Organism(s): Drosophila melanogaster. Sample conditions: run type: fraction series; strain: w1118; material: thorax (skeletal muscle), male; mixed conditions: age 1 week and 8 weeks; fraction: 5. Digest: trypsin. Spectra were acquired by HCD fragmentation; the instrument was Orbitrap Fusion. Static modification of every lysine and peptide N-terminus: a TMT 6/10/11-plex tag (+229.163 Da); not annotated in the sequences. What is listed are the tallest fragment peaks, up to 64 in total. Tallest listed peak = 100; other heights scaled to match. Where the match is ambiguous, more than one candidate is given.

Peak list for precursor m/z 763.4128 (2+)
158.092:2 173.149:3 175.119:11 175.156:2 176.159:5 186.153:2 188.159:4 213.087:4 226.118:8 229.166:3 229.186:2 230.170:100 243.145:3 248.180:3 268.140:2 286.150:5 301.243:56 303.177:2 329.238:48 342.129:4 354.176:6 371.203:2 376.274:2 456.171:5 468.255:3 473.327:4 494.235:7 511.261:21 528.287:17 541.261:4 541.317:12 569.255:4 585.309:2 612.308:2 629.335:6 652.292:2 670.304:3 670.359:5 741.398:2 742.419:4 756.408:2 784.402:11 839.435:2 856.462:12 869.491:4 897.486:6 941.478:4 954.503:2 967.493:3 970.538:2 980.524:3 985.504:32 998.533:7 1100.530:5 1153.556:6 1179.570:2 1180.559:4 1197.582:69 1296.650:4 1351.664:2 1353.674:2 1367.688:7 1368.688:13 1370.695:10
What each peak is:
m/z 158.092: y1-NH3
m/z 175.119: y1
m/z 213.087: internal PD
m/z 226.118: internal PQ
m/z 230.170: intact tag
m/z 286.150: y2-NH3
m/z 301.243: a1
m/z 303.177: y2
m/z 329.238: b1
m/z 342.129: internal PDE
m/z 354.176: internal PQQ
m/z 456.171: internal PDEN
m/z 511.261: y4-NH3
m/z 528.287: y4
m/z 541.317: b3
m/z 569.255: internal PDENL
m/z 612.308: y5-NH3
m/z 629.335: y5
m/z 670.304: internal PDENLT
m/z 670.359: b4
m/z 742.419: y6
m/z 756.408: a5
m/z 784.402: b5
m/z 839.435: y7-NH3
m/z 856.462: y7
m/z 869.491: a6
m/z 897.486: b6
m/z 967.493: y8-H2O
m/z 970.538: a7
m/z 980.524: b7-H2O
m/z 985.504: y8
m/z 998.533: b7
m/z 1100.530: y9
m/z 1179.570: y10-H2O
m/z 1180.559: y10-NH3
m/z 1197.582: y10
Rank 1: VPDENLTPQQR [99%]
Modifications: only the fixed ones; Elemental formula: C62[13C]4H109N18[15N]O22; Theoretical neutral mass: 1524.8099 Da; Mass error: +0.7 ppm; Intensity explained: 82%; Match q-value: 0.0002; Protein match: Protein BCL9 homolog (lgs, Q961D9); Location: 517-527; Species: Drosophila melanogaster; Neutral mass: 1524.811 Da; Stretches of unproven order: P8-Q9